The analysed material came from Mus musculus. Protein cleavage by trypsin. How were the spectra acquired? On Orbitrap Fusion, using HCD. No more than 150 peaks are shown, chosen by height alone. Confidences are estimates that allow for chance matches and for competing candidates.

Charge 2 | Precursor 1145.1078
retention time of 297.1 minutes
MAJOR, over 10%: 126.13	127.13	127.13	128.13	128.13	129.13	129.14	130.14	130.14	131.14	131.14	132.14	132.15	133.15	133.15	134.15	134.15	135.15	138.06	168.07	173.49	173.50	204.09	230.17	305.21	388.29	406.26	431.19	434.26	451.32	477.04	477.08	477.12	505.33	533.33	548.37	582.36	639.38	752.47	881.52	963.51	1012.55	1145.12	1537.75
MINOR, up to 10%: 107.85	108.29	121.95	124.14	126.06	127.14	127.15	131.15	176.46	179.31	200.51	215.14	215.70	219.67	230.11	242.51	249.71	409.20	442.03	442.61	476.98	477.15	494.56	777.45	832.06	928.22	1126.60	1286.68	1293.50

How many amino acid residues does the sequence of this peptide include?
Residues: 15.

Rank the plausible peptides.
[TMTpro]-EVPFADLSNMEIGMK[TMTpro] [confident, 99%]

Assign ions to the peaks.
451.32	y1
582.36	y2
639.38	y3
752.47	y4
881.52	y5
1012.55	y6
1126.60	y7
434.26	b1
533.33	b2
777.45	b4
963.51	b6
1537.75	b11
406.26	a1
505.33	a2
1145.12	precursor²⁺
431.19	int(PFAD)
305.21	cleaved tag
126.13	reporter ion
127.13	reporter ion
127.13	reporter ion
127.14	reporter ion
128.13	reporter ion
128.13	reporter ion
129.13	reporter ion
129.14	reporter ion
130.14	reporter ion
130.14	reporter ion
131.14	reporter ion
131.14	reporter ion
131.15	reporter ion
132.14	reporter ion
132.15	reporter ion
133.15	reporter ion
133.15	reporter ion
134.15	reporter ion
134.15	reporter ion
135.15	reporter ion

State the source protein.
Scaffold protein ILK (Ilk, O55222), residues 389 to 403.

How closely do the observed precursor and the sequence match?
That is an error of -1.4 ppm, since the calculated m/z is 1145.1094.

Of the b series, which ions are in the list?
b1, b2, b4, b6 and b11.

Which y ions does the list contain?
y1, y2, y3, y4, y5, y6 and y7.